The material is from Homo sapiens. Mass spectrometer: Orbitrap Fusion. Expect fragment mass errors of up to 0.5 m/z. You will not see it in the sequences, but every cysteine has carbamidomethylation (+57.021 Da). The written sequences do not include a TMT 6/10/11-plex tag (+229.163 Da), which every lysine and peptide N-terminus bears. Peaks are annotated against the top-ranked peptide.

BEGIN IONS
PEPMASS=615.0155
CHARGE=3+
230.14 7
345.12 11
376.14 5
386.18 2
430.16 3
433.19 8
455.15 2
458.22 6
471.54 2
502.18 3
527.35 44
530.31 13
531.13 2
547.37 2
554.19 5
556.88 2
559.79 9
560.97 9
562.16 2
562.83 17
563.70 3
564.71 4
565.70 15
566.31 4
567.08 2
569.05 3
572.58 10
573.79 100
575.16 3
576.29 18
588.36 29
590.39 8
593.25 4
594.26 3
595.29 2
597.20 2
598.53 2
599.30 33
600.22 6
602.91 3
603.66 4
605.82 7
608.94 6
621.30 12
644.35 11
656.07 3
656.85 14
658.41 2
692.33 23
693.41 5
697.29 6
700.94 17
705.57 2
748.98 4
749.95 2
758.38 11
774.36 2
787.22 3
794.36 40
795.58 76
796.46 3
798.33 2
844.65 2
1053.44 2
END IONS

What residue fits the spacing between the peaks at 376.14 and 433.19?
Measured gap 57.05 versus residue mass 57.02: a match to glycine (G).

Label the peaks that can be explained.
376.14,y(1)
433.19,y(2)
697.29,y(4)
576.29,y(6)^2
345.12,b(1)
458.22,b(2)
621.30,b(3)
692.33,b(4)
573.79,b(6)^2
502.18,y(3)-98
599.30,y(4)-98
527.35,y(6)-98^2
562.83,y(7)-98^2
644.35,y(8)-98^2
700.94,y(9)-98^2
386.18,b(5)-18^2
656.85,b(8)-98^2
593.25,a(3)

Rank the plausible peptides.
#1 DLYAPKPS[+79.9663]GK [very high]

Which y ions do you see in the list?
y1, y2, y4 and y6.

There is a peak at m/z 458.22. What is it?
mz=458.22; ion=b(2); description=the first 2 residues (DL), charge 1+

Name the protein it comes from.
Protocadherin-1 (PCDH1, Q08174), residues 895 to 904.